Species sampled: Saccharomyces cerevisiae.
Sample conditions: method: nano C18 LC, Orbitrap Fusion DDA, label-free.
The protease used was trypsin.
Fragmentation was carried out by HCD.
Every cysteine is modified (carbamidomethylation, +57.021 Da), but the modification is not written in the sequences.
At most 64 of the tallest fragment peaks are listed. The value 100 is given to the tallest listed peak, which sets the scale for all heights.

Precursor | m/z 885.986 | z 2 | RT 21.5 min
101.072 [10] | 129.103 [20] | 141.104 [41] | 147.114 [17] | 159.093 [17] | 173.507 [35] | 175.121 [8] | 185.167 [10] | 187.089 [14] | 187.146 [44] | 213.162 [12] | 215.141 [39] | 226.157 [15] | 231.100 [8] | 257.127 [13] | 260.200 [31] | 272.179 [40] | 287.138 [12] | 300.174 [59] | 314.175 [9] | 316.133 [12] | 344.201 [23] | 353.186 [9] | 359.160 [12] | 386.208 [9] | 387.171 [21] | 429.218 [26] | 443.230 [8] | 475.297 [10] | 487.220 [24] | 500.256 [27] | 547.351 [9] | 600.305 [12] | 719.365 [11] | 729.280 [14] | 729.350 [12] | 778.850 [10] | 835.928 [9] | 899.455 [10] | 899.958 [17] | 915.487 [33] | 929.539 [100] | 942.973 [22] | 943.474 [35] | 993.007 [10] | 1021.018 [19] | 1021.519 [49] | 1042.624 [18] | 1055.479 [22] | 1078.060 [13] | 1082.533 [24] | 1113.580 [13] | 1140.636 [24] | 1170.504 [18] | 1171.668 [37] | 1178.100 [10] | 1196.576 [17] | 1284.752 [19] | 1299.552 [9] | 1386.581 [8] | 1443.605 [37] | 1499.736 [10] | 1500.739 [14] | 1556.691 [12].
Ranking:
1. TEQQIEIPEGVTVSIK | 0.99
Modified residues: none; Monoisotopic mass: 1769.9411 Da; Explained intensity: 25%; Bonds covered: 9 of 15; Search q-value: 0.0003; Protein match: Large ribosomal subunit protein uL6B (RPL9B, P51401); Residues: 6-21; Species: Saccharomyces cerevisiae; Neutral mass: 1769.957 Da; Peptide ends: one end was not made by the enzyme
Assignments: immonium Q at 101.072; y1-H2O+ at 129.103; y1+ at 147.114; b2+ at 231.100; y2+ at 260.200; b3+ at 359.160; b4+ at 487.220; y5+ at 547.351; b5+ at 600.305; b6+ at 729.350; y9+ at 929.539; y10+ at 1042.624; y11+ at 1171.668; y12+ at 1284.752